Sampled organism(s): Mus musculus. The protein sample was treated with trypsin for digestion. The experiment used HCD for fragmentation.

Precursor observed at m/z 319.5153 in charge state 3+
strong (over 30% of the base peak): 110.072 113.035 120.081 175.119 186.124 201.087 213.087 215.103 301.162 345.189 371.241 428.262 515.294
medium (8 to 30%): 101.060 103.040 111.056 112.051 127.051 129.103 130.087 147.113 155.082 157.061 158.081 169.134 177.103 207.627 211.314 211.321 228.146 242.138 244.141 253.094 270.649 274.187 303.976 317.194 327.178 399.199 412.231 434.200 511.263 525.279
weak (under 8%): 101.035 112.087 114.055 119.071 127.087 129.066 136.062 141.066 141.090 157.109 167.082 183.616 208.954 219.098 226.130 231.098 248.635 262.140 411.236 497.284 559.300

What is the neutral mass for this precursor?
Applying (m/z − 1.00728) × 3 yields 955.524 Da.

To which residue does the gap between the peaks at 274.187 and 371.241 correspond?
The peaks are 97.054 apart, matching proline (P) with residue mass 97.053.

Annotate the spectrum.
y1 +R (175.119) | y2 +V (274.187) | y3 +P (371.241) | y3^2 (186.124) | y4 +G (428.262) | y5 +S (515.294) | b2 +RS (244.141) | b3 +T (345.189) | y1-H2O (157.109) | y4-NH3 (411.236) | y5-H2O (497.284) | b2-H2O (226.130) | b3-H2O (327.178) | b5-H2O (511.263) | a3 (317.194) | imm(R-NH3) (112.087)

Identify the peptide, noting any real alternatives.
RSTPSGPVR [confident]

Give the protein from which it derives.
RNA binding motif protein, X-linked-like-1 (Rbmxl1, Q91VM5), residues 161 to 169 (other genes whose proteins hold it: 1).

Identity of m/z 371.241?
m/z 371.241 is labelled y3, which refers to the last 3 residues (PVR), charge 1+.

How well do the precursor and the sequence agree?
From the calculated m/z, 319.5139, an error of +4.3 ppm follows.

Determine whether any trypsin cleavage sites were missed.
Yes, 1: after R1.